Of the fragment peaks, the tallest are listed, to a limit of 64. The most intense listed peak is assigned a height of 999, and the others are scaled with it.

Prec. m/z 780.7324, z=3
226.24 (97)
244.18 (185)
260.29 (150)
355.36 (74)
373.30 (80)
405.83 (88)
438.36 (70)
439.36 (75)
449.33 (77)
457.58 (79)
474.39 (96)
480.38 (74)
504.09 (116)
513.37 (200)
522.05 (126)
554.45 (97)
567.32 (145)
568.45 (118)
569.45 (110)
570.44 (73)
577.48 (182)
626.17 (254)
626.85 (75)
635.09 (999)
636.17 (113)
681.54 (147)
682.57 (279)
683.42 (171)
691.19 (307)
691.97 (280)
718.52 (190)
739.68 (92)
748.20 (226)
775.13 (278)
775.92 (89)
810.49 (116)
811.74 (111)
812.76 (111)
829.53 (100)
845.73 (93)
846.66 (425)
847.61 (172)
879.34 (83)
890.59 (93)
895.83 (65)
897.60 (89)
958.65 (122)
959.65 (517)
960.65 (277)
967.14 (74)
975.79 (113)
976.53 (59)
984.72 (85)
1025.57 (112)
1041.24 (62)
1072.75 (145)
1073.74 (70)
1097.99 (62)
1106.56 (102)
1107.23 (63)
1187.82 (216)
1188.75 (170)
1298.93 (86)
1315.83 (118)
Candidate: KPFGHNQ[Deamidated]SQQDILQEN[Deamidated]TILK [65%]; or KPFGHN[Deamidated]QSQQDILQEN[Deamidated]TILK [30%]
Neutral mass: 2339.175 Da
Peak assignments (best match): y2 +LK 260.29, y4 +TI 474.39, y6 +EN[Deamidated] 718.52, y7 +Q 846.66, y8 +L 959.65, y8++ 480.38, y9 +I 1072.75, y10 +D 1187.82, y11 +Q 1315.83, y19++ 1106.56, b2 +KP 226.24, b5 +FGH 567.32, b6 +N 681.54, b7 +Q[Deamidated] 810.49, b7++ 405.83, b8 +S 897.60, b8++ 449.33, b9 +Q 1025.57, b9++ 513.37, b10++ +Q 577.48, b11++ +D 635.09, b12++ +I 691.19, b13++ +L 748.20, b18++ 1041.24, y7-NH3 829.53, b12-H2O++ 682.57, b3 or y3 373.30, b17-H2O++ or y17-H2O++ 975.79, y17++ or b17++ 984.72, prec-H2O+++ 775.13, y7 isotope 847.61, y8 isotope 960.65, y9 isotope 1073.74, y10 isotope 1188.75

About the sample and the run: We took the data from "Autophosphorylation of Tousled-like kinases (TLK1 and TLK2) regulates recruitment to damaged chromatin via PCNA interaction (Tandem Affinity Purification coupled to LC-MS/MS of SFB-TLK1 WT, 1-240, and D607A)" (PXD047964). The biological material was derived from Homo sapiens. Conditions of this sample: strain: HEK293T; material: cells; treatment: tandem affinity purification with SFB-TLK1 bait; extract: streptavidin and S-protein affinity purified complexes. Proteolysis: trypsin. Acquired on Orbitrap Fusion Lumos. Low-resolution MS/MS; allow 0.5 m/z on fragment masses.